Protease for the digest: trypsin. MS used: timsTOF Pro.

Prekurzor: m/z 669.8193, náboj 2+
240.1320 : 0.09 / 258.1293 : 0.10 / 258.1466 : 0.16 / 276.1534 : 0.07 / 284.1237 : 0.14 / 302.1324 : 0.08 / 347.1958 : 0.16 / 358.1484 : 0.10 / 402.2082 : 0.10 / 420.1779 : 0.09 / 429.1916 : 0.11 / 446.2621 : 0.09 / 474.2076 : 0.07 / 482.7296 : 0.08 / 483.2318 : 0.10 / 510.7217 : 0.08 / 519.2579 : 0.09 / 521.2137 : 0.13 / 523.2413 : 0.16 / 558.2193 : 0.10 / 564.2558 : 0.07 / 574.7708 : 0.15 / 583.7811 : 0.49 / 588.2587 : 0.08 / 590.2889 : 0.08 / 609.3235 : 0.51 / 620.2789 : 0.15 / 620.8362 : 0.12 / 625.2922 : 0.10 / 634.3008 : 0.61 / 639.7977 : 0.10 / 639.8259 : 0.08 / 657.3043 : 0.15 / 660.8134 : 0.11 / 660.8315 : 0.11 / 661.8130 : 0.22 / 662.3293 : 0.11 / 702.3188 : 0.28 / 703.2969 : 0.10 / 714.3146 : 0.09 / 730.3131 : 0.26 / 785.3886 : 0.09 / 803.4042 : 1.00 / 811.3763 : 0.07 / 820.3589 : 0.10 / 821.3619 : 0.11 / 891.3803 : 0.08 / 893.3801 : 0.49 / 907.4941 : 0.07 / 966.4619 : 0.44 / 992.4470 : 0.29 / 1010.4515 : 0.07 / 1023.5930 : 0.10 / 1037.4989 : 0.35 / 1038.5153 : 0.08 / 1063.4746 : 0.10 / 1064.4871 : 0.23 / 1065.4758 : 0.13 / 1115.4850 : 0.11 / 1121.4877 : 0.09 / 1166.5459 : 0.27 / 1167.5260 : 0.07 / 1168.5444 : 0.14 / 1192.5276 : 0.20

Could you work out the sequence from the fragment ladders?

Precursor m/z = 669.8193, charge = 2+, neutral mass = 1337.624 Da.

y series | from C-terminus | start H2O + H+ (19.018):
y2 276.1534: +257.1356 = a gap, perhaps A + W, or E + K, or R + T
y3 347.1958: +71.0424 = A
y4 446.2621: +99.0663 = V
y5 609.3235: +163.0614 = Y
y6 803.4042: +194.0807 = H(+57.02)
y7 966.4619: +163.0577 = Y
y8 1037.4989: +71.0370 = A
y9 1166.5459: +129.0470 = E
The last y ion falls 172.09 short of MH+, which corresponds to a gap, perhaps A + T

b ions: N-terminus first, starting mass one proton (1.007):
b(n) 302.1324: +301.1251 = a gap, perhaps D + W
b(n) 730.3131: +428.1807 = a stretch of undetermined residues
b(n) 893.3801: +163.0670 = Y
b(n) 992.4470: +99.0669 = V
b(n) 1063.4746: +71.0276 = A
b(n) 1192.5276: +129.0530 = E
(MH+ - H2O) less the final b ion: 128.09 = K

Sequence with mass gaps: {172.09}EAYH[+57.0215]YVAEK.

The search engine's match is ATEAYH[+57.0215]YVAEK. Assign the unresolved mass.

- AT: calculated 172.085, observed 172.09
Whole peptide: calculated 1337.625 Da, measured 1337.624.

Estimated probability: 90%
What each peak is: y2-H2O (258.1466), y2 (276.1534), b3-H2O (284.1237), b3 (302.1324), y3 (347.1958), internal-YH[+57.0215] (358.1484), y6^2+ (402.2082), y4 (446.2621), y8^2+ (519.2579), internal-YH[+57.0215]Y (521.2137), b9-H2O^2+ (523.2413), y9-H2O^2+ (574.7708), y9^2+ (583.7811), y5 (609.3235), internal-YH[+57.0215]YV (620.2789), y10-H2O^2+ (625.2922), y10^2+ (634.3008), prec-H2O^2+ (660.8134), a6 (702.3188), b6 (730.3131), y6-H2O (785.3886), y6 (803.4042), b7 (893.3801), y7 (966.4619), b8 (992.4470), y8 (1037.4989), b9 (1063.4746), y9 (1166.5459), b10 (1192.5276)